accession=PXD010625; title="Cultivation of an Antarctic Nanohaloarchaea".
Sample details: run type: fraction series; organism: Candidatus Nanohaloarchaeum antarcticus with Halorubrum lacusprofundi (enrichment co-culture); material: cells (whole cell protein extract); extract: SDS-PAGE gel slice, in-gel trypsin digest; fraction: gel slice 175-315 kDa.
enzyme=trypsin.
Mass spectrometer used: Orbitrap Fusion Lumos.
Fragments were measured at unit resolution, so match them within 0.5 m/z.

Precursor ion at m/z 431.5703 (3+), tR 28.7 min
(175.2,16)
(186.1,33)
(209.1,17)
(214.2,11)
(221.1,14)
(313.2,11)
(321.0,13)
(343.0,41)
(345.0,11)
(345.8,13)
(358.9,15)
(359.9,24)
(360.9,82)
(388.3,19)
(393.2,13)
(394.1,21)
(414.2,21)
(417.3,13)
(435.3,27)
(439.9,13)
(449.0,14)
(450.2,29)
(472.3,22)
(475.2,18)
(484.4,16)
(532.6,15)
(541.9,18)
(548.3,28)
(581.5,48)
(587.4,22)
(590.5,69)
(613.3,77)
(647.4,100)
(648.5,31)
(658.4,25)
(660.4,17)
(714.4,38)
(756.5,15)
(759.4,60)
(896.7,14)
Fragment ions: 175.2 y1 +R | 472.3 y4 +ALI | 587.4 y5 +D | 658.4 y6 +A | 759.4 y7 +T | 896.7 y8 +H | 449.0 y8^2+ | 484.4 y9^2+ +A | 541.9 y10^2+ +D | 590.5 y11^2+ +P | 394.1 y11^3+ | 439.9 y8-H2O^2+ | 345.0 b7-H2O^2+
Peptide matches: {"IPDAHTADALIR": "near certain"}
Modified residues: none | Formula: C56H93N17O18 | Monoisotopic mass: 1291.6884 Da | Mass error: +0.5 ppm | Intensity explained: 29% | Bond coverage: 9 of 11 | Residues whose order the peaks leave open: A9-I11